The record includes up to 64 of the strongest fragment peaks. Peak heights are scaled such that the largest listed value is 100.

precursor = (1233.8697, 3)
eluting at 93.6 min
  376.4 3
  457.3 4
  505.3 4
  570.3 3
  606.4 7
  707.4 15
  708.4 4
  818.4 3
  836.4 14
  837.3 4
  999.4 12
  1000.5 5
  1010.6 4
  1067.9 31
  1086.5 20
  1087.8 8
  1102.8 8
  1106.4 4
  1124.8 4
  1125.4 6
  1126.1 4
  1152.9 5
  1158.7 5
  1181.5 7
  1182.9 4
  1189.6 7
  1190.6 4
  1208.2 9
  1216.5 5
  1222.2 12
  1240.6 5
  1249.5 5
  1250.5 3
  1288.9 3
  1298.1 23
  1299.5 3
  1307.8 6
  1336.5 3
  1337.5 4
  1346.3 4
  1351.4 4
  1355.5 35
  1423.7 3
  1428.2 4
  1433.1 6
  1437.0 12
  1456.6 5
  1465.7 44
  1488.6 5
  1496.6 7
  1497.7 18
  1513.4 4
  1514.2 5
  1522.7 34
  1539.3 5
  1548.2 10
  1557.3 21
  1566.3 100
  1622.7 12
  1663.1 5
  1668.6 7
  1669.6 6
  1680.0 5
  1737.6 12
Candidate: LLDDISNGYDDTEDGGHTLGDC[+57.0215]SYSYETTEK[+229.1629]
Confidence in the match: very high
Chemical formula: C152[13C]4H232N37[15N]O64S
Monoisotopic mass: 3698.5893 Da
Precursor error: -0.5 ppm
Cleavages seen: 20 of 30
Protein: Microtubule-associated protein 1B (Map1b, P14873)
Protein positions: 1979-2009
Taxon: Mus musculus
Fragment ions:
  376.4 3 (n/a)
  457.3 4 (b4)
  505.3 4 (y2)
  570.3 3 (b5)
  606.4 7 (y3)
  707.4 15 (y4)
  708.4 4 (y4 iso1)
  818.4 3 (y5-18)
  836.4 14 (y5)
  837.3 4 (y5 iso1)
  999.4 12 (y6)
  1000.5 5 (y6 iso1)
  1010.6 4 (y15(2+))
  1067.9 31 (y17(2+))
  1086.5 20 (y7)
  1087.8 8 (n/a)
  1102.8 8 (b21(2+))
  1106.4 4 (b10)
  1124.8 4 (n/a)
  1125.4 6 (y18(2+))
  1126.1 4 (n/a)
  1152.9 5 (n/a)
  1158.7 5 (n/a)
  1181.5 7 (n/a)
  1182.9 4 (n/a)
  1189.6 7 (y19(2+))
  1190.6 4 (n/a)
  1208.2 9 (n/a)
  1216.5 5 (n/a)
  1222.2 12 (n/a)
  1240.6 5 (n/a)
  1249.5 5 (y8)
  1250.5 3 (y8 iso1)
  1288.9 3 (n/a)
  1298.1 23 (n/a)
  1299.5 3 (n/a)
  1307.8 6 (n/a)
  1336.5 3 (y9)
  1337.5 4 (n/a)
  1346.3 4 (n/a)
  1351.4 4 (n/a)
  1355.5 35 (y22(2+))
  1423.7 3 (n/a)
  1428.2 4 (n/a)
  1433.1 6 (n/a)
  1437.0 12 (y23(2+))
  1456.6 5 (n/a)
  1465.7 44 (n/a)
  1488.6 5 (n/a)
  1496.6 7 (y10)
  1497.7 18 (n/a)
  1513.4 4 (n/a)
  1514.2 5 (n/a)
  1522.7 34 (n/a)
  1539.3 5 (n/a)
  1548.2 10 (n/a)
  1557.3 21 (y26-17(2+))
  1566.3 100 (n/a)
  1622.7 12 (n/a)
  1663.1 5 (n/a)
  1668.6 7 (y12)
  1669.6 6 (y12 iso1)
  1680.0 5 (n/a)
  1737.6 12 (y29(2+))

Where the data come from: The sample material stems from Mus musculus. The protease here was trypsin. Dissociation method: CID. The fragment scans are low resolution (about ±0.5 m/z).